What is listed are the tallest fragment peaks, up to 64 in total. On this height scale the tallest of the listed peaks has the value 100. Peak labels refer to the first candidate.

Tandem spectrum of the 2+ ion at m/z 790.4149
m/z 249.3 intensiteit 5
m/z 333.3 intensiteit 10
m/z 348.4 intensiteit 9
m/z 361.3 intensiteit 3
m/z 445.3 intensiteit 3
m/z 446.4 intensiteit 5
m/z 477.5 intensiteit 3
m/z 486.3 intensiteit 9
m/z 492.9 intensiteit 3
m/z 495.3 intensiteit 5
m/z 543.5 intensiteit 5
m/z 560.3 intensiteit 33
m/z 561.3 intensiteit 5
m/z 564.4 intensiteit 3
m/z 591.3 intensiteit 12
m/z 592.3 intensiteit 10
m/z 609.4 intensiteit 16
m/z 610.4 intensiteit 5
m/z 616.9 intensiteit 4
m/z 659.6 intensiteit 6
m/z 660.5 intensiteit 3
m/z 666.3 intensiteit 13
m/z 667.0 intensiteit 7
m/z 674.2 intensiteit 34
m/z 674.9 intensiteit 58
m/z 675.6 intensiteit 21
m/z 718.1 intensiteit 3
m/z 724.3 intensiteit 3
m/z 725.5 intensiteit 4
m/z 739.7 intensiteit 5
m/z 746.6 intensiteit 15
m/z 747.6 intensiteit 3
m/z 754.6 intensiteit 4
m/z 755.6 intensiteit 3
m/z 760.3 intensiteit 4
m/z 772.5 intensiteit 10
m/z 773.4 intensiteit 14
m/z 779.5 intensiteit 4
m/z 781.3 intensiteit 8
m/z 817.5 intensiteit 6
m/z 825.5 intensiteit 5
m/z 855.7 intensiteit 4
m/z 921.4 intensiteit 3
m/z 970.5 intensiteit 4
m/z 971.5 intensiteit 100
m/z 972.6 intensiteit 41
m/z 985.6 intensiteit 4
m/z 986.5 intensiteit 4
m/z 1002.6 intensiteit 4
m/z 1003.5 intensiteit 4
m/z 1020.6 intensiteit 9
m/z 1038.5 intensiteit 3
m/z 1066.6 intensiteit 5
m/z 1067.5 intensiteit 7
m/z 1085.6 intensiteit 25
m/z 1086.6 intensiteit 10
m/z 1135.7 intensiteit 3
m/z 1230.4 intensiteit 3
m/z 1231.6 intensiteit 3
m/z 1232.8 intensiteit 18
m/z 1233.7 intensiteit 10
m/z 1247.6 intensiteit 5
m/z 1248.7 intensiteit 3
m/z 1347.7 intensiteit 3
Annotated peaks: [(333.3, "y3"), (446.4, "y4"), (560.3, "y5"), (659.6, "y6"), (746.6, "y7"), (971.5, "y9"), (486.3, "y9^2+"), (1085.6, "y10"), (1232.8, "y11"), (616.9, "y11^2+"), (666.3, "y12^2+"), (249.3, "b2"), (348.4, "b3"), (495.3, "b4"), (609.4, "b5"), (921.4, "b8"), (1020.6, "b9"), (1247.6, "b11"), (1067.5, "y10-H2O"), (591.3, "b5-H2O"), (817.5, "b7-NH3"), (1002.6, "b9-H2O"), (1003.5, "b9-NH3"), (561.3, "y5 isotope"), (610.4, "b5 isotope"), (660.5, "y6 isotope"), (747.6, "y7 isotope"), (972.6, "y9 isotope"), (1086.6, "y10 isotope"), (1233.7, "y11 isotope"), (1248.7, "b11 isotope")]
Peptide: TFVFNPQSVNIGTR
Certainty: 0.99
Mods: none
Calculated monoisotopic mass: 1578.8154 Da
Error: -0.1 ppm
Intensity explained: 61%
Bond coverage: 9 of 13
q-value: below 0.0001
Neutral mass: 1578.815 Da

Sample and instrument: Species listed for the study: Bathymodiolus thermophilus and Bathymodiolus azoricus. Conditions of this sample: material: gill tissue. Peptides were produced with trypsin as the protease. The fragment scans are low resolution (about ±0.5 m/z).